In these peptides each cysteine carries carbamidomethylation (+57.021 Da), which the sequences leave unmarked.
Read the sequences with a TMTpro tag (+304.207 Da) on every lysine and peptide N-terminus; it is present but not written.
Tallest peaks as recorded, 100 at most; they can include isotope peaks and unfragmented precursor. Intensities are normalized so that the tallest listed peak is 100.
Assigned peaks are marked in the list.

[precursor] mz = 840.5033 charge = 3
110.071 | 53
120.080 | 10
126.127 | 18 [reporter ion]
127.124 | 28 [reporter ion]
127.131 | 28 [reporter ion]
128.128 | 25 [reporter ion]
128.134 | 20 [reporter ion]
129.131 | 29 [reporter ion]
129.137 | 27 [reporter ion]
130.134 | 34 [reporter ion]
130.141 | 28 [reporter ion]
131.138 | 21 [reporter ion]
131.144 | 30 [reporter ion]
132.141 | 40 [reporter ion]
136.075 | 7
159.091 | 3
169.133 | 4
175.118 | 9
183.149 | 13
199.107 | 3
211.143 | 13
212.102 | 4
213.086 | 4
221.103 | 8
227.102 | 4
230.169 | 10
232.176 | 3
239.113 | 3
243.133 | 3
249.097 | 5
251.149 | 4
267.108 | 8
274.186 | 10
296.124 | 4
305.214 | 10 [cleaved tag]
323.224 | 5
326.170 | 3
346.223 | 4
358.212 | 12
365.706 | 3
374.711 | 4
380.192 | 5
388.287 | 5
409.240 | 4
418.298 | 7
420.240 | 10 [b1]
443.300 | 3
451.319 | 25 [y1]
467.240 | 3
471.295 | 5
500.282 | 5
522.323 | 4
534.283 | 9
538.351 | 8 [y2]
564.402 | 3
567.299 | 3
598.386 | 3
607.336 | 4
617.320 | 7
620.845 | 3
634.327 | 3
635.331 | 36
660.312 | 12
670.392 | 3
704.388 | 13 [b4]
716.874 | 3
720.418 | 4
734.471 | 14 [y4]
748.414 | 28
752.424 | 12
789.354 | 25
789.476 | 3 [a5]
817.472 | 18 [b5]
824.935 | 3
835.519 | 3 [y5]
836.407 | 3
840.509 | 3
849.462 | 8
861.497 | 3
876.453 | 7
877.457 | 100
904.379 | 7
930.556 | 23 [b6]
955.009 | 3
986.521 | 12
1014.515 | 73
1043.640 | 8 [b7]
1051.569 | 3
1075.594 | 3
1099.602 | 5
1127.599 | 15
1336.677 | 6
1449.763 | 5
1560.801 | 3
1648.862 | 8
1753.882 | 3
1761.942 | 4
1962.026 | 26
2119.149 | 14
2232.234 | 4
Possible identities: {"DLNGILLLDTALQTPVSK": 0.90}
PTMs: only the fixed ones | Chemical formula: C101[13C]14H197N23[15N]4O34 | Theoretical neutral mass: 2518.4867 Da | Precursor error: +0.5 ppm | Matched intensity: 39% | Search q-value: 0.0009 | Source protein: Dual E2 ubiquitin-conjugating enzyme/E3 ubiquitin-protein ligase BIRC6 (Birc6, O88738) | Organism: Mus musculus | Neutral mass: 2518.488 Da | Order not shown by the fragments: L2-G4, L8-Q13, P15-V16
Likely co-fragmented peptide: DNTIEHLLPLFLAQLKDECPEVR/4 at m/z 840.46, with y1 175.118, y2 274.186, y4 500.282, b2 534.283, b3 635.331, y5 660.312, b4 748.414, y6 789.354, b5 877.457, y7 904.379, b6 1014.515, b7 1127.599, y8 1336.677, y9 1449.763, y11 1648.862, y12 1761.942, y15 2119.149, y16 2232.234

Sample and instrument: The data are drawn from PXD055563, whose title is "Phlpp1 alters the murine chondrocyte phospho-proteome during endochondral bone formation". Organism: Mus musculus. Sample conditions: material: chondrocytes; extract: total protein (unenriched); fraction: 02. The digest was prepared with trypsin. Acquisition instrument: Orbitrap Fusion Lumos.